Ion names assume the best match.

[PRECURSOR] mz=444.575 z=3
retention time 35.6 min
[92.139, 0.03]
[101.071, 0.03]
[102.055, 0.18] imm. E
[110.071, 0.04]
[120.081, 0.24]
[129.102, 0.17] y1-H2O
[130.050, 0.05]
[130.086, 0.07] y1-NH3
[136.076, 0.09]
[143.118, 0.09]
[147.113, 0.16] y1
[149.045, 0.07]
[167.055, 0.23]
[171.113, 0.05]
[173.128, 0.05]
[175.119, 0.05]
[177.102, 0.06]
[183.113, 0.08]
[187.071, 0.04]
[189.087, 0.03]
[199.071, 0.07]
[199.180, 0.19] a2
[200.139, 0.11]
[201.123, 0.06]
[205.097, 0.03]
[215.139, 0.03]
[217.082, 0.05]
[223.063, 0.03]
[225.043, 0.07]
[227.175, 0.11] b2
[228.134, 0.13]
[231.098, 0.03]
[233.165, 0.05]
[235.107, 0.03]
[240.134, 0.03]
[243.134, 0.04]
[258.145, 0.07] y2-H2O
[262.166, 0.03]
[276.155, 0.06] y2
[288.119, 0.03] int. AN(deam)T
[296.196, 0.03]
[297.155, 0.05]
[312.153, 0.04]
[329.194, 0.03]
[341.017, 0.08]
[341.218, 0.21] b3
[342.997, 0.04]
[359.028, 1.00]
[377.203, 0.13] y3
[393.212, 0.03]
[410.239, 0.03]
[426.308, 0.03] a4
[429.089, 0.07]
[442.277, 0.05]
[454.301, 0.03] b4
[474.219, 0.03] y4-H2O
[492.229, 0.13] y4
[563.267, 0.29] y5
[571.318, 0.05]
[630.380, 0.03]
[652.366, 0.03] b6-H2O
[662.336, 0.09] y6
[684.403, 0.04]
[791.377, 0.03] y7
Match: LLNLSEVAN(deam)TEK
Est. probability: 0.99
Runners-up: nothing close
Chemical formula: C57H98N14O22
Intensity explained: 37%
Bond coverage: 10 of 11
Protein's organism: Acetivibrio thermocellus
Observed mass: 1330.703 Da
Order taken from the database: none

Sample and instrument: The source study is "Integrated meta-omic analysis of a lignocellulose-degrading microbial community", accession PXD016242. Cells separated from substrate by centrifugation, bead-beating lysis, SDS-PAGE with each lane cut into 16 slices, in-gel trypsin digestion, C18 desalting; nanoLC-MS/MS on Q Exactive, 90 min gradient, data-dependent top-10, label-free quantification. Sample conditions: organism: SEM1b microbial consortium (Ruminiclostridium thermocellum, Coprothermobacter proteolyticus, Methanothermobacter thermautotrophicus and others); material: cells from culture; medium: spruce cellulose medium; time: 23 h. Protein digestion was performed with trypsin. Data were collected with HCD fragmentation on Q Exactive.